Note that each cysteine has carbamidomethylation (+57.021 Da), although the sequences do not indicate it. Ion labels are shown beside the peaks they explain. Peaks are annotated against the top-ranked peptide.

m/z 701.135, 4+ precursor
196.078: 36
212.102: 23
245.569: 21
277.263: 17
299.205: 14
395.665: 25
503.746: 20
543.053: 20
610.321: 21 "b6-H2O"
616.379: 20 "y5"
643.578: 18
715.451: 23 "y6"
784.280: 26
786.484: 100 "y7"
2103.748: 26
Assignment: QSLVEAQPNVDKLVEDHLAVQSLIR
Confidence: low
Not ruled out: none
Observed mass: 2800.511 Da

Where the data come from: The material is from Mus musculus. Sample details: material: heart mitochondria; extract: digitonin, BN-PAGE gel slices. The digestion used trypsin. The measurements were made on Q Exactive. Peaks come from MaxQuant's processed lists, in which most multiply charged fragments are given as 1+.